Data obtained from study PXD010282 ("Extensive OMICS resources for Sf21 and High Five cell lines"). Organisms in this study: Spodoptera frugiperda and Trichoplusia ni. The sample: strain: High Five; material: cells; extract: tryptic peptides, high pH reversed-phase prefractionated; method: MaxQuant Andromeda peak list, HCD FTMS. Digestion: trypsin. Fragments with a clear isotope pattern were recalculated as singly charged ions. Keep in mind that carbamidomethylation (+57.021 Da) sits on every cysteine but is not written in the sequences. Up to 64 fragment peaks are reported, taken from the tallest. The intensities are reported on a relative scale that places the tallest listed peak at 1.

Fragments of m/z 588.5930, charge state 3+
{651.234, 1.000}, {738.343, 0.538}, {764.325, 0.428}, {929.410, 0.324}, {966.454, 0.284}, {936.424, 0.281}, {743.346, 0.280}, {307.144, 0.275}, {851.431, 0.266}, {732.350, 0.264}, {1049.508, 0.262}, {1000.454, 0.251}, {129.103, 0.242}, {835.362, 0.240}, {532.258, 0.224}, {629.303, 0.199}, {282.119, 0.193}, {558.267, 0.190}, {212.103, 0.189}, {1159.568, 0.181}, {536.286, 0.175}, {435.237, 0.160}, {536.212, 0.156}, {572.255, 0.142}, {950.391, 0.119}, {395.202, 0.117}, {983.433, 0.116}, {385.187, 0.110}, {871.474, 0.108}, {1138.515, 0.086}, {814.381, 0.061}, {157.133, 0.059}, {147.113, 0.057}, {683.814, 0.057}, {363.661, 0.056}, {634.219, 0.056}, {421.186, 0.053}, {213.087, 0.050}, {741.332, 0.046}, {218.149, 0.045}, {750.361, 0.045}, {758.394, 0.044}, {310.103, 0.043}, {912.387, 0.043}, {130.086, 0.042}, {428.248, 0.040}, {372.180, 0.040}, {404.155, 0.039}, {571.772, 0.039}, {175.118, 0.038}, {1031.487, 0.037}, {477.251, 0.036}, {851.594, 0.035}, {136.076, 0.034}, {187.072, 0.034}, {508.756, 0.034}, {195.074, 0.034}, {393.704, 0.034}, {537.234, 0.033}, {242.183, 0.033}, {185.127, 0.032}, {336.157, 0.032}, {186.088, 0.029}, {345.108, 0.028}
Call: SGHLYANADAIDDNCK (secure)
Chemical formula: C72H110N22O28S
Mass error: -0.5 ppm
Share of listed intensity explained: 54%
Measured neutral mass: 1762.757 Da
Order taken from the database: S1-H3
Marked peaks: {"651.234": "y5", "764.325": "y6", "929.410": "b9", "743.346": "b7", "307.144": "y2", "1000.454": "b10", "129.103": "y1-H2O", "835.362": "y7", "629.303": "b6", "282.119": "b3", "558.267": "b5", "536.212": "y4", "950.391": "y8", "395.202": "b4", "983.433": "b10-NH3", "814.381": "b8", "157.133": "internal AI-CO", "147.113": "y1", "363.661": "b7-NH3 2+", "634.219": "y5-NH3", "421.186": "y3", "912.387": "b9-NH3", "130.086": "y1-NH3", "372.180": "b7 2+", "404.155": "y3-NH3", "136.076": "imm(Y)", "187.072": "internal AD", "185.127": "internal AI", "186.088": "internal AN"}